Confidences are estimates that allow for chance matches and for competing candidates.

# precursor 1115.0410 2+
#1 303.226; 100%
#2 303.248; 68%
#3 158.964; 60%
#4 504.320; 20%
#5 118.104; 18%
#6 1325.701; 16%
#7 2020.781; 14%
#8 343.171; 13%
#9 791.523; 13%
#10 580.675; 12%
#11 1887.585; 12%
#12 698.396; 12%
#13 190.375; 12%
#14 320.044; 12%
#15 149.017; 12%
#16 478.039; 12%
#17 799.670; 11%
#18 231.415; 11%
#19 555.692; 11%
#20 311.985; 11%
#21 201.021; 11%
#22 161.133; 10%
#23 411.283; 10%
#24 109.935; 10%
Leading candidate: TGAMNSGDGIAQEWIGHPIFK (0.60)
Precursor neutral mass: 2228.067 Da
Ions assigned:
| m/z | ion |
|---|---|
| 504.320 | y4 |
| 698.396 | y6 |
| 1325.701 | y11 |

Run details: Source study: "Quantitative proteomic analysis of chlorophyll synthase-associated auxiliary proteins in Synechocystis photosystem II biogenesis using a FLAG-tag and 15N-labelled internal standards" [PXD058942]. Material from Synechocystis sp. PCC 6803 was analysed. Sample details: strain: FLAG-ChlG/ΔchlG/ΔhliC; genotype: FLAG-tagged ChlG, chlG deletion, hliC knockout; material: thylakoid membranes; treatment: high light (300 µmol photons m-2 s-1); time: 2 h high light; medium: BG11; extract: anti-FLAG pulldown of FLAG-ChlG complexes. Proteolysis: trypsin. The experiment used Q Exactive HF as its mass spectrometer.